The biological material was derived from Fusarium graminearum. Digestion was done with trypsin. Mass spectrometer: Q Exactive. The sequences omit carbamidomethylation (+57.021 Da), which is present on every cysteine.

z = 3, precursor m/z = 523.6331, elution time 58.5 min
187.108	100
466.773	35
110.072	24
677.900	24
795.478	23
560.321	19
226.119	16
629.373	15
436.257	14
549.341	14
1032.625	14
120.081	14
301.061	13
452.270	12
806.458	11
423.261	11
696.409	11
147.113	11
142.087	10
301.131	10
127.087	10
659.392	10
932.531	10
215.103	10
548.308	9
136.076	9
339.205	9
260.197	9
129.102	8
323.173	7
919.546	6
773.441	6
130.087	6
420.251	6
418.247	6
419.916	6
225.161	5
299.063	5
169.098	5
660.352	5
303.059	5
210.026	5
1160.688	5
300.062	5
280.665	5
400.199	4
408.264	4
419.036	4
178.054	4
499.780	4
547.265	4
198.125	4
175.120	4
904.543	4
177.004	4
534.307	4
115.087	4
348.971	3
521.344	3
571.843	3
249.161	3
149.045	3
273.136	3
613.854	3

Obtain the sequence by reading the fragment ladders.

Precursor m/z = 523.6331, charge = 3+, neutral mass = 1567.877 Da.

Reading from the C-terminal end, the y series starts at water plus a proton (19.018):
y1 147.113: +128.095 = K
y2 260.197: +113.084 = L/I
y3 423.261: +163.064 = Y
y4 560.321: +137.060 = H
y5 659.392: +99.071 = V
y6 806.458: +147.066 = F
y7 919.546: +113.088 = L/I
y8 1032.625: +113.079 = L/I
y9 1160.688: +128.063 = Q
Final y -> MH+: 408.20 = residues left unassigned

Sequence with mass gaps: [408.20 Da]QLLFVHYLK. Leu and Ile weigh the same, so both are written L.

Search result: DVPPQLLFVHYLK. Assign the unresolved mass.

DVPP accounts for the 408.20 gap (calc. 408.201).
The whole peptide comes to 1567.876 Da, against 1567.877 measured.

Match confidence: almost certain
Peak assignments: imm. H 110.072; imm. F 120.081; y1-H2O+ 129.102; y1-NH3+ 130.087; imm. Y 136.076; y1+ 147.113; a2+ 187.108; PQ-CO internal 198.125; b2+ 215.103; PQ internal 226.119; y2+ 260.197; HY-CO internal 273.136; y4++ 280.665; HY internal 301.131; PPQ internal 323.173; PQL internal 339.205; VHY internal 400.199; y10+++ 419.916; y10+++ M+1 420.251; y3+ 423.261; PPQL internal 436.257; y11+++ 452.270; FVHY internal 547.265; PPQLL internal 549.341; y4+ 560.321; y10++ 629.373; y5+ 659.392; y11++ 677.900; PPQLLF internal 696.409; y6+ 806.458; y7+ 919.546; y8+ 1032.625; y9+ 1160.688